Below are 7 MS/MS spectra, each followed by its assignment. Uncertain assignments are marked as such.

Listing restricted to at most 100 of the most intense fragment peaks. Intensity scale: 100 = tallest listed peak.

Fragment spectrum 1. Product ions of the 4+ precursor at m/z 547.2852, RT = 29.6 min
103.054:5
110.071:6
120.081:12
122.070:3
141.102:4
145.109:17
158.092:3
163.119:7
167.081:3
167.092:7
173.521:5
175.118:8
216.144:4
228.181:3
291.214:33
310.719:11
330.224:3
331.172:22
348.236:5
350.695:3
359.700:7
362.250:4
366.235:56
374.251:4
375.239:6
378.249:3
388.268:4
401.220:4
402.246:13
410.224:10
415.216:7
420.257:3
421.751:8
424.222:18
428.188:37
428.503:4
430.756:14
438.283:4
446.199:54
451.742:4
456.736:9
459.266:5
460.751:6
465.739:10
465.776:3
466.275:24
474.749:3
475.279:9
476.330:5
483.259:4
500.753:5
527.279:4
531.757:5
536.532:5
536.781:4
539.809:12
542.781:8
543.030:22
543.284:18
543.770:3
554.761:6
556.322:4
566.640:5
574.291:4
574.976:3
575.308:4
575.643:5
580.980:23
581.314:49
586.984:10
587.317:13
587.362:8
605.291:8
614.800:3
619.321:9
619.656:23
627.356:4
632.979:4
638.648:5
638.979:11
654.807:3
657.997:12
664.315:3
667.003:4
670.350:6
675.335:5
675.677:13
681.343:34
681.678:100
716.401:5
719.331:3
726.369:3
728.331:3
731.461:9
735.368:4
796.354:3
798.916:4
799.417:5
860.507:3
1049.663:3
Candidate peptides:
  [iTRAQ4plex]-ADDK[iTRAQ4plex]ETC[Carbamidomethyl]FAEE[Dehydrated]GK[iTRAQ4plex]K[iTRAQ4plex] (uncertain, 60%)
  [iTRAQ4plex]-ADDK[iTRAQ4plex]ETC[Carbamidomethyl]FAE[Dehydrated]EGK[iTRAQ4plex]K[iTRAQ4plex] (outside chance, 30%)
The fragments leave the site open.
Peak annotations for the leading candidate:
  120.08 immonium F
  145.11 whole tag
  216.14 b(1)
  291.21 y(1)
  310.72 y(3)²⁺
  330.22 internal-GK[iTRAQ4plex]
  331.17 b(2)
  350.70 b(4)-H2O²⁺
  359.70 b(4)²⁺
  366.24 y(4)²⁺
  374.25 internal-K[iTRAQ4plex]E-CO
  402.25 internal-K[iTRAQ4plex]E
  415.22 b(5)-H2O²⁺
  421.75 y(5)-H2O²⁺
  424.22 b(5)²⁺
  428.19 b(3)-H2O
  430.76 y(5)²⁺
  446.20 b(3)
  465.74 b(6)-H2O²⁺
  466.28 y(6)²⁺
  474.75 b(6)²⁺
  539.81 y(7)²⁺
  542.78 precursor-H2O⁴⁺
  543.03 precursor-NH3⁴⁺
  543.28 precursor-NH3⁴⁺ isotope
  554.76 b(7)²⁺
  580.98 y(11)³⁺
  619.32 y(12)³⁺
  654.81 b(9)-H2O²⁺
  670.35 y(9)²⁺
  719.33 b(10)-H2O²⁺
  728.33 b(10)²⁺
  731.46 y(4)
  860.51 y(5)

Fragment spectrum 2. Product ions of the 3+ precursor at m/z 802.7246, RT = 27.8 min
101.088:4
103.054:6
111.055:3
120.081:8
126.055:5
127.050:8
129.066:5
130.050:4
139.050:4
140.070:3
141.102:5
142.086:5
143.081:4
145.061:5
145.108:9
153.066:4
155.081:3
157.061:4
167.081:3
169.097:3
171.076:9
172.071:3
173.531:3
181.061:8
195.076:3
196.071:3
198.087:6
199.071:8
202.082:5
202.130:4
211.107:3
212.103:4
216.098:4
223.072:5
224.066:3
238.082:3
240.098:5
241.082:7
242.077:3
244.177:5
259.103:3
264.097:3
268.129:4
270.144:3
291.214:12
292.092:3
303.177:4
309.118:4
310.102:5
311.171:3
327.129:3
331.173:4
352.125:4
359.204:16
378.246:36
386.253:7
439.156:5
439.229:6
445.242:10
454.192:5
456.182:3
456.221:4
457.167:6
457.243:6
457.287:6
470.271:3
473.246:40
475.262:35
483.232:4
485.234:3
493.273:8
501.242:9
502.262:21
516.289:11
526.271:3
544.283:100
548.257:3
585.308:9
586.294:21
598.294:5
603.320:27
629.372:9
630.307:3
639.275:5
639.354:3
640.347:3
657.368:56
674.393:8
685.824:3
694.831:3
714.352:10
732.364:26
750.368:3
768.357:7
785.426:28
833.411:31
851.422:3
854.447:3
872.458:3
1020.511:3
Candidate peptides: not identified

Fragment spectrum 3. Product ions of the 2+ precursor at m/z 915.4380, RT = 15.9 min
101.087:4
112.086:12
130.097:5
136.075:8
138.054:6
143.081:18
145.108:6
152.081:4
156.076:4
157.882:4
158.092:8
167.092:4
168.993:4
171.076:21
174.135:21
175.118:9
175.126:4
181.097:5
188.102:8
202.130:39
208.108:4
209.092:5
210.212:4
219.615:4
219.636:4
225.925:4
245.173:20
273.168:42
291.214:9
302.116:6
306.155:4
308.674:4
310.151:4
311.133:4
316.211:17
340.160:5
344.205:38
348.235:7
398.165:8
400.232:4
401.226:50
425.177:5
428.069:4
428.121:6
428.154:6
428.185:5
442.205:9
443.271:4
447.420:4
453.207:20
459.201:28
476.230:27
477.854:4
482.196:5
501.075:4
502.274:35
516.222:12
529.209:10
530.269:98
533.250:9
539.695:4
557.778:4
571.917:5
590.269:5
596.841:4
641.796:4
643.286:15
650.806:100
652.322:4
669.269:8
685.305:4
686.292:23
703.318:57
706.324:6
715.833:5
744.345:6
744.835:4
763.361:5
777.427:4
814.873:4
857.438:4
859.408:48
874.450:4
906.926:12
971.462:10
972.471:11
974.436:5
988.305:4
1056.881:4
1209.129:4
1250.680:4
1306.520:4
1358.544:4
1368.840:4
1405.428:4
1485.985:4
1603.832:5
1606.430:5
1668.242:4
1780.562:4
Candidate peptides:
  [iTRAQ4plex]-GAAGEP[Oxidation]GRDGVP[Oxidation]GGP[Oxidation]GMR (favoured, 65%)
Peak annotations:
  112.09 immonium R-NH3
  143.08 internal-AA
  145.11 whole tag
  158.09 y(1)-NH3
  171.08 internal-P[Oxidation]G
  174.14 a(1)
  175.12 y(1)
  202.13 b(1)
  245.17 a(2)
  273.17 b(2)
  302.12 internal-P[Oxidation]GM
  306.16 y(2)
  316.21 a(3)
  344.21 b(3)
  398.17 internal-P[Oxidation]GGP[Oxidation]G
  401.23 b(4)
  442.21 internal-P[Oxidation]GRD
  459.20 y(4)-NH3
  476.23 y(4)
  502.27 a(5)
  516.22 y(5)-NH3
  529.21 internal-P[Oxidation]GGP[Oxidation]GM
  530.27 b(5)
  533.25 y(5)
  590.27 y(6)
  641.80 y(13)-H2O²⁺
  650.81 y(13)²⁺
  686.29 y(7)-NH3
  703.32 y(7)
  706.32 y(14)-H2O²⁺
  814.87 y(17)²⁺
  859.41 y(9)
  906.93 precursor-NH3²⁺
  971.46 b(9)
  972.47 b(9) isotope
  974.44 y(10)

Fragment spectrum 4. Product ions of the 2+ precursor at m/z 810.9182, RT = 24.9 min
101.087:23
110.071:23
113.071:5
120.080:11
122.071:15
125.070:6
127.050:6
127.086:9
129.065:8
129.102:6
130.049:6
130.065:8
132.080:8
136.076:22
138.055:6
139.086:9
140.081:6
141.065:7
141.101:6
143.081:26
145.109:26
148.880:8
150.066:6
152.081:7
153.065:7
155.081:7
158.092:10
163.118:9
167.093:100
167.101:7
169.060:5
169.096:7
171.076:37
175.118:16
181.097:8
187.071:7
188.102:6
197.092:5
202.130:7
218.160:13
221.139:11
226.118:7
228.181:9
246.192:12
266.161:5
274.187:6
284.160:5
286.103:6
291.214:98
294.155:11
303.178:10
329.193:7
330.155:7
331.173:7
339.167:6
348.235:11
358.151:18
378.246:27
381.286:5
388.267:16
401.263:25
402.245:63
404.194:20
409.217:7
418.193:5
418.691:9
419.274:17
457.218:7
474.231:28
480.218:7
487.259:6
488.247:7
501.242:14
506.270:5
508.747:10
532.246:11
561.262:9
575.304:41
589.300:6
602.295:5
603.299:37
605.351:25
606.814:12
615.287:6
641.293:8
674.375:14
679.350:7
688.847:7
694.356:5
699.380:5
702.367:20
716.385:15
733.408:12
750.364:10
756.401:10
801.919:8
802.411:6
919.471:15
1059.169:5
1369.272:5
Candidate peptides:
  [iTRAQ4plex]-TYH[Carbamidomethyl]VGEQWQK[iTRAQ4plex] (favoured, 75%)
Peak annotations:
  110.07 immonium H
  136.08 immonium Y
  145.11 whole tag
  218.16 a(1)
  274.19 y(1)-NH3
  291.21 y(1)
  401.26 y(2)-H2O
  402.25 y(2)-NH3
  409.22 b(2)
  419.27 y(2)
  457.22 internal-YH[Carbamidomethyl]V
  480.22 internal-H[Carbamidomethyl]VGE
  508.75 b(7)²⁺
  575.30 a(3)
  603.30 b(3)
  605.35 y(3)
  606.81 y(8)²⁺
  674.38 a(4)
  702.37 b(4)
  716.39 y(4)-NH3
  733.41 y(4)
  801.92 precursor-H2O²⁺
  802.41 precursor-NH3²⁺
  919.47 y(6)

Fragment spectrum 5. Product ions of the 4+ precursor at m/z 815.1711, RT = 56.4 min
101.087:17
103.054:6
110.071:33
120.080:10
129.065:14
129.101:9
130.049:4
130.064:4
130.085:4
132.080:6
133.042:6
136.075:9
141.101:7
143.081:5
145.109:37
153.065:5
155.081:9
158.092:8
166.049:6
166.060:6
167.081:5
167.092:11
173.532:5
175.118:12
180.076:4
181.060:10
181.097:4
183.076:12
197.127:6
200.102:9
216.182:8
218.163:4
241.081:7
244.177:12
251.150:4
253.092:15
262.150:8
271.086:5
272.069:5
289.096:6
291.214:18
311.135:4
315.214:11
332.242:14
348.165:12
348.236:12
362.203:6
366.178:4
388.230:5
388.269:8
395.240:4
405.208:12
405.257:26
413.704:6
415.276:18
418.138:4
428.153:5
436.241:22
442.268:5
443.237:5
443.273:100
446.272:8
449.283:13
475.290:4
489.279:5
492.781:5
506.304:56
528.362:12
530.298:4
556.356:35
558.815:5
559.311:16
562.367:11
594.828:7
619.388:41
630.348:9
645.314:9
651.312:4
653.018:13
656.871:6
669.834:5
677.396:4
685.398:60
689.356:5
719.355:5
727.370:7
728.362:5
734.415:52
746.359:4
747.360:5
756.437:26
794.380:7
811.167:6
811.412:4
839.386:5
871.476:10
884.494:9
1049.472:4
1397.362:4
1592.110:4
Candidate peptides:
  [iTRAQ4plex]-VAQLEAQC[Carbamidomethyl]QEPC[Carbamidomethyl]K[iTRAQ4plex]DTVQIH[Carbamidomethyl]DITGK[iTRAQ4plex] (outside chance, 35%)
  [iTRAQ4plex]-VAQLEAQC[Carbamidomethyl]QEPC[Carbamidomethyl]K[iTRAQ4plex]DTVQIHD[Carbamidomethyl]ITGK[iTRAQ4plex] (outside chance, 15%)
The fragments leave the site open.
Peak annotations for the leading candidate:
  110.07 immonium H
  133.04 immonium C(cam)
  145.11 whole tag
  216.18 a(1)
  244.18 b(1)
  291.21 y(1)
  315.21 b(2)
  348.24 y(2)
  415.28 a(3)
  418.14 internal-C[Carbamidomethyl]QE
  436.24 y(6)²⁺
  442.27 internal-TVQI
  443.27 b(3)
  449.28 y(3)
  489.28 internal-K[iTRAQ4plex]DT
  492.78 y(7)²⁺
  528.36 a(4)
  556.36 b(4)
  562.37 y(4)
  645.31 internal-PC[Carbamidomethyl]K[iTRAQ4plex]D
  653.02 y(14)³⁺
  656.87 y(10)²⁺
  677.40 y(5)
  685.40 b(5)
  746.36 internal-PC[Carbamidomethyl]K[iTRAQ4plex]DT
  756.44 b(6)
  871.48 y(6)
  884.49 b(7)

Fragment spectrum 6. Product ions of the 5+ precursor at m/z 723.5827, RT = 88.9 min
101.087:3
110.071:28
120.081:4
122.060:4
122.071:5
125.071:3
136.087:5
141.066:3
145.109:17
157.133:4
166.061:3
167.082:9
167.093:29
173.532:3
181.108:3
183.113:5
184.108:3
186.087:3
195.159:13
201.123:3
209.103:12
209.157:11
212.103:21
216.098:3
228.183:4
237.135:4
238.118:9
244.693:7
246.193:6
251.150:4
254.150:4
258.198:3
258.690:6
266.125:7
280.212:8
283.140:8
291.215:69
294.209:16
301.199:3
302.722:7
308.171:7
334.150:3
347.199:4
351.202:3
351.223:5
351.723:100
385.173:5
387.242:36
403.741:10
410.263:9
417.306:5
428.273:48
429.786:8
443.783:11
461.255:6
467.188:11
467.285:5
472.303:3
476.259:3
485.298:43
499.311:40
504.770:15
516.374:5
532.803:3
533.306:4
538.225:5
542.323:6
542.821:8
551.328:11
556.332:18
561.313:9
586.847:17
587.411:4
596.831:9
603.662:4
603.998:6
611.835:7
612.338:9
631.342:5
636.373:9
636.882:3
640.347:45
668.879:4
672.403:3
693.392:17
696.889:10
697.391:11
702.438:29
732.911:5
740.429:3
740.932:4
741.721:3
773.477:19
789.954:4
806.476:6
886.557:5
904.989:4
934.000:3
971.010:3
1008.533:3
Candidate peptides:
  [iTRAQ4plex]-K[iTRAQ4plex]VADALTNAVAHVDDMPNALSALSDLH[Carbamidomethyl]AHK[iTRAQ4plex] (uncertain, 45%)
  [iTRAQ4plex]-K[iTRAQ4plex]VADALTNAVAHVDDMPNALSALSDLHAH[Carbamidomethyl]K[iTRAQ4plex] (outside chance, 25%)
The fragments leave the site open.
Peak annotations for the leading candidate:
  110.07 immonium H
  145.11 whole tag
  181.11 internal-AH-CO
  183.11 internal-LS-H2O
  184.11 internal-PN-CO
  186.09 internal-NA
  201.12 internal-LS
  209.10 internal-AH
  209.16 b(1)²⁺
  212.10 internal-PN
  216.10 internal-TN
  237.14 internal-HV
  258.69 b(2)²⁺
  266.13 internal-H[Carbamidomethyl]A
  283.14 internal-PNA
  291.22 y(1)
  294.21 b(3)²⁺
  308.17 internal-LH[Carbamidomethyl]
  347.20 y(4)²⁺
  351.72 b(4)²⁺
  387.24 b(5)²⁺
  403.74 y(5)²⁺
  410.26 y(2)-H2O
  417.31 b(1)
  428.27 y(2)
  443.78 b(6)²⁺
  461.26 y(6)²⁺
  467.19 internal-HVDD
  485.30 b(7)-H2O²⁺
  499.31 y(3)
  504.77 y(7)²⁺
  516.37 b(2)
  542.32 b(8)-H2O²⁺
  542.82 b(8)-H2O²⁺ isotope
  551.33 b(8)²⁺
  561.31 y(8)²⁺
  586.85 b(9)²⁺
  587.41 b(3)
  596.83 y(9)²⁺
  603.66 b(15)³⁺
  604.00 b(15)³⁺ isotope
  631.34 y(10)-H2O²⁺
  640.35 y(10)²⁺
  693.39 y(4)
  696.89 y(11)²⁺
  697.39 y(11)²⁺ isotope
  702.44 b(4)
  740.43 b(12)²⁺
  740.93 b(12)²⁺ isotope
  773.48 b(5)
  806.48 y(5)
  886.56 b(6)
  904.99 b(15)²⁺
  1008.53 y(7)

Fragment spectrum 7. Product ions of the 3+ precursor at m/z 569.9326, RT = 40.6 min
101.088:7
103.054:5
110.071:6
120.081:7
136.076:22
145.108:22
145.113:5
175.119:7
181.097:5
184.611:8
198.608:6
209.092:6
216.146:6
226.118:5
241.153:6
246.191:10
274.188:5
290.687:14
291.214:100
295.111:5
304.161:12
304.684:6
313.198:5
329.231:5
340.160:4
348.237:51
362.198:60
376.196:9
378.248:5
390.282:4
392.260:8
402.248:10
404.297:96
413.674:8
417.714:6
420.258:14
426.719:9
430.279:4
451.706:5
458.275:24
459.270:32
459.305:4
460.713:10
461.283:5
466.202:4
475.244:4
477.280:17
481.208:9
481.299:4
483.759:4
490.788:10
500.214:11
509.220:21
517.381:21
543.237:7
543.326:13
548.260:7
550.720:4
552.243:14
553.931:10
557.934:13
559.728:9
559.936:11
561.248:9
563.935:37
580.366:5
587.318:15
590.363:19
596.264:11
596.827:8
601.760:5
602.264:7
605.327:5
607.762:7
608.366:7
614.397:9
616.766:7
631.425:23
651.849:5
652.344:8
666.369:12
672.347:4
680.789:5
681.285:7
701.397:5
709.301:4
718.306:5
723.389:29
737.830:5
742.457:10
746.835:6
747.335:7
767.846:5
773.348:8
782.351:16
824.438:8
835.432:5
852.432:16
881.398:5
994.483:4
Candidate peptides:
  [iTRAQ4plex]-ALEESNYELEGK[iTRAQ4plex] + a calcium ion in place of two protons (+37.947 Da) (site open) (probable, 90%)
Peak annotations:
  136.08 immonium Y
  145.11 whole tag
  216.15 b(1)
  274.19 y(1)-NH3
  291.21 y(1)
  329.23 b(2)
  348.24 y(2)
  430.28 a(3)
  451.71 y(6)-H2O²⁺
  458.28 b(3)
  459.27 y(3)-H2O
  460.71 y(6)²⁺
  477.28 y(3)
  509.22 y(7)-NH3²⁺
  552.24 y(8)-H2O²⁺
  561.25 y(8)²⁺
  563.94 precursor-H2O³⁺
  587.32 b(4)
  590.36 y(4)
  616.77 y(9)-H2O²⁺
  681.29 y(10)-H2O²⁺
  737.83 y(11)-H2O²⁺
  746.84 y(11)²⁺
  747.34 y(11)²⁺ isotope

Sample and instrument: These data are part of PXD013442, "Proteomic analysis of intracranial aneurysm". Sample from Homo sapiens. Sample details: material: brain vessel tissue; groups in itraq mix: control and three intracranial aneurysm subgroups (pooled). Enzymatic digestion was performed using trypsin. Instrument and fragmentation method: LTQ Orbitrap, HCD.